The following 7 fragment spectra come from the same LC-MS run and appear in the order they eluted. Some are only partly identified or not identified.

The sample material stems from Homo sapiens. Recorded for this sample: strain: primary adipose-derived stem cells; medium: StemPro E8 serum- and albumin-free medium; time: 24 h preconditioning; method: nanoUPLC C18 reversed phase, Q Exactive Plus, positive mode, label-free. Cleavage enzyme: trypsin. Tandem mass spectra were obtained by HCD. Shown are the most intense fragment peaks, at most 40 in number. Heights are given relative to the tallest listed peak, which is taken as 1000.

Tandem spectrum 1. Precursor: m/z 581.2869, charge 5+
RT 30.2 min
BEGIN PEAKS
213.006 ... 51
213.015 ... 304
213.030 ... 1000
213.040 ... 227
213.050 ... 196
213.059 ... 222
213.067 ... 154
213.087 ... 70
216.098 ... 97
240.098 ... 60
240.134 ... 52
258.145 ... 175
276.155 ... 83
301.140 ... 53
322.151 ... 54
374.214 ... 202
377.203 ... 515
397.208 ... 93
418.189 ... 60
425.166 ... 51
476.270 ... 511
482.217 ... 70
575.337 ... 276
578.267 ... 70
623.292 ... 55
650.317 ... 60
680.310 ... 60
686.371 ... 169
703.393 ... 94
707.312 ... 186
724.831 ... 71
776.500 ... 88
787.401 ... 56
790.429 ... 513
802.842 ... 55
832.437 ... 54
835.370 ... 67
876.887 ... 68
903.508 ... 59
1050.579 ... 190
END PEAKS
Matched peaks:
216.098: int SQ
258.145: y2-H2O+
276.155: y2+
322.151: int PSH
377.203: y3+
476.270: y4+
575.337: y5+
578.267: int PSHQGA
686.371: y6-NH3+
703.393: y6+
790.429: y7+
876.887: b15++
903.508: y8+
1050.579: y9+
Sequence: MPSHQGAEQQQQQHHVFISQVVTEK at M+1
Certainty: good
Also possible: none
Modified residues: none
Calculated mass: 2900.3988 Da

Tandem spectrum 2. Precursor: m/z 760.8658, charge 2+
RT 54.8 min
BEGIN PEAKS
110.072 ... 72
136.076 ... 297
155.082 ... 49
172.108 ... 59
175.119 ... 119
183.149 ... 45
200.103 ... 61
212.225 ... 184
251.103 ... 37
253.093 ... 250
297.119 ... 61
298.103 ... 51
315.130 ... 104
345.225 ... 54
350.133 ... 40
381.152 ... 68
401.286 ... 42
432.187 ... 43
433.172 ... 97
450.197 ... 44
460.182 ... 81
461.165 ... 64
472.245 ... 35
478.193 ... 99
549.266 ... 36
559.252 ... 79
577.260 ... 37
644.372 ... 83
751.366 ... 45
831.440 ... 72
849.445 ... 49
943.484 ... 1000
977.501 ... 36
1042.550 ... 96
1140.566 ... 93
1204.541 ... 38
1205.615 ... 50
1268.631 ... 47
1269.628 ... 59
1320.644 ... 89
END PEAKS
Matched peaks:
136.076: immonium Y
172.108: a2+
175.119: y1+
200.103: b2+
297.119: b3-H2O+
298.103: b3-NH3+
315.130: b3+
350.133: int ADY
401.286: y3+
450.197: a4+
460.182: b4-H2O+
461.165: b4-NH3+
472.245: y8++
478.193: b4+
549.266: a5+
559.252: b5-H2O+
577.260: b5+
644.372: y5+
751.366: precursor-H2O++
943.484: y8+
1042.550: y9+
1205.615: y10+
1320.644: y11+
Sequence: QADYVPSDQDLLR at M+1
Certainty: good
Also possible: none
Modified residues: none
Calculated mass: 1518.7314 Da

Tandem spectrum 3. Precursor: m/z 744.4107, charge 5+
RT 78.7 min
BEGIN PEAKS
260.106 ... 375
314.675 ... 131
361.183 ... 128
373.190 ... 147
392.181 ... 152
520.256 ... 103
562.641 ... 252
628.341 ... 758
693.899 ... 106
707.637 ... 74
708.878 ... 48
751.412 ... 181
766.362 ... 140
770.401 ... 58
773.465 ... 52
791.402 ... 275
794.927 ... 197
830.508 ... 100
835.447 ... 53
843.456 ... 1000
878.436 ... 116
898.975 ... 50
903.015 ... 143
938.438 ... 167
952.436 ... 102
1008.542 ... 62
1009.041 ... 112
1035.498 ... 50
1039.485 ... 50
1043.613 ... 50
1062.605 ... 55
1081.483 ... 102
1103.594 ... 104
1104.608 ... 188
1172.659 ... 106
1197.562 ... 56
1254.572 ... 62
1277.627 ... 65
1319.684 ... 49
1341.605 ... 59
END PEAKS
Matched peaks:
260.106: b2+
373.190: b3+
520.256: b4+
562.641: y15+++
693.899: y12++
751.412: y13++
794.927: y14++
830.508: y7+
843.456: y15++
898.975: y16-H2O++
903.015: b16++
1043.613: y9+
1062.605: b9+
1172.659: y10+
Sequence: MQIFVKTLTGKTITLEVEPSDTIENVKAKIQDK
Certainty: good
Also possible: none
Modified residues: none
Calculated mass: 3717.0274 Da
Precursor error: -2.8 ppm

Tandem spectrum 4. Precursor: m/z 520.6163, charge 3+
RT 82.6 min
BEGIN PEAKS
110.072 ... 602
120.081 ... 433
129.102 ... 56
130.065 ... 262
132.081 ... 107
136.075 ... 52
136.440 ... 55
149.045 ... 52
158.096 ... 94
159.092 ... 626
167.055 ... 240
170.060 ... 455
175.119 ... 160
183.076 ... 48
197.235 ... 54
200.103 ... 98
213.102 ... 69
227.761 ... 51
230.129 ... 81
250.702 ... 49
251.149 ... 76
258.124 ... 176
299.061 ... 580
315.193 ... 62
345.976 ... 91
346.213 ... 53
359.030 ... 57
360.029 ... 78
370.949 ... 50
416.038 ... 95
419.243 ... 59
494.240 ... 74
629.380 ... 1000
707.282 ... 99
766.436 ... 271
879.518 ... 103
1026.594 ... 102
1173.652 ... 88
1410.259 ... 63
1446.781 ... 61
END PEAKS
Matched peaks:
110.072: immonium H
120.081: immonium F
159.092: immonium W
175.119: y1+
200.103: int AQ
230.129: a2+
251.149: int IH
258.124: b2+
315.193: y5++
419.243: y3+
494.240: int AQFF
629.380: y5+
766.436: y6+
879.518: y7+
1026.594: y8+
1173.652: y9+
Sequence: WAQFFIHPLMIR at M+1
Certainty: good
Also possible: none
Modified residues: none
Calculated mass: 1557.8279 Da

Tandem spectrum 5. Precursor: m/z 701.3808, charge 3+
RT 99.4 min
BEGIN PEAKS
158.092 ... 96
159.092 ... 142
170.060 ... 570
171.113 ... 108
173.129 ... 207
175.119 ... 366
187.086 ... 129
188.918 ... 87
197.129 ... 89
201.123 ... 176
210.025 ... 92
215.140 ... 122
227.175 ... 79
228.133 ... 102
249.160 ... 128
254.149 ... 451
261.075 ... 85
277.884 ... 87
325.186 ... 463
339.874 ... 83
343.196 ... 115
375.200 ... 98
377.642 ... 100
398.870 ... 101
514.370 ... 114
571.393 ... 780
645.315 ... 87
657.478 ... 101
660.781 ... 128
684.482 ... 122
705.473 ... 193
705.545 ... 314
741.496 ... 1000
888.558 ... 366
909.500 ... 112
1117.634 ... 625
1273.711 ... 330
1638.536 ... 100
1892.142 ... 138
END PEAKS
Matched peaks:
158.092: y1-NH3+
171.113: b2+
175.119: y1+
197.129: int LT-H2O
215.140: int LT
227.175: int LL
228.133: int AGV
254.149: b3-H2O+
325.186: b4-H2O+
343.196: b4+
375.200: int FGLG
514.370: y4+
571.393: y5+
684.482: y6+
741.496: y7+
888.558: y8+
1117.634: y10+
1273.711: y12+
Sequence: GLTAVSN[+0.9840]NAGVDNFGLGLLLR
Certainty: tentative
Also possible: GLTAVSNN[+0.9840]AGVDNFGLGLLLR (speculative); GLTAVSNNAGVDNFGLGLLLR at M+1 (speculative)

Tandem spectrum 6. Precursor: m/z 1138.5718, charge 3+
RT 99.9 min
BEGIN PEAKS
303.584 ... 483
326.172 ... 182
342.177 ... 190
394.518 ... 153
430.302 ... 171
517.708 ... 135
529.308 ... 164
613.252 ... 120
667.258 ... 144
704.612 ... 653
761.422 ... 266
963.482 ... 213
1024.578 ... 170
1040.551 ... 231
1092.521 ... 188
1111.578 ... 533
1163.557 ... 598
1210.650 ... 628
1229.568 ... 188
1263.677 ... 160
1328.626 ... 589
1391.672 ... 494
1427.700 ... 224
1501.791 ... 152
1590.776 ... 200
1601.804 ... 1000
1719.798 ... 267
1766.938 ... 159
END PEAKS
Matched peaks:
326.172: int DLP
430.302: y4+
761.422: y7+
963.482: y9+
1040.551: b10+
1092.521: y10+
1111.578: b11+
1163.557: y11+
1210.650: b12+
1391.672: y13+
1601.804: y15+
Sequence: YLLSHGANIAAVNSDGDLPLDLAESDAMEGLLK at M+1
Certainty: good
Also possible: none
Modified residues: none
Calculated mass: 3411.6868 Da

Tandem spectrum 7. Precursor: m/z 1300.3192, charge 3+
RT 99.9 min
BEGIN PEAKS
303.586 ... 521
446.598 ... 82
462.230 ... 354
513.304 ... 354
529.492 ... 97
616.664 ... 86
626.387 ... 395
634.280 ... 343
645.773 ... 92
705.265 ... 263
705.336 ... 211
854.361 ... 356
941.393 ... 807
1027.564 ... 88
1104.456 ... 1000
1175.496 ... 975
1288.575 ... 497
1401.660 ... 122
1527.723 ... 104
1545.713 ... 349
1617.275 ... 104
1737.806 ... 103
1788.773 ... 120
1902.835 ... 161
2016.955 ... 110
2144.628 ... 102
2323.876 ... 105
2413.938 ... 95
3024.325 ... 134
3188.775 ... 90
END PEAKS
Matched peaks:
462.230: y4+
513.304: b5+
626.387: b6+
634.280: y6+
854.361: y8+
941.393: y9+
1104.456: y10+
1175.496: y11+
1288.575: y12+
1401.660: y13+
1545.713: y15+
1902.835: y18+
Sequence: ALTQVLSQANTGGVQSTLLLNNEGSLLAYSGYGDTDAR at M+1
Certainty: fair
Also possible: ALTQVLSQAN[+0.9840]TGGVQSTLLLNNEGSLLAYSGYGDTDAR (speculative)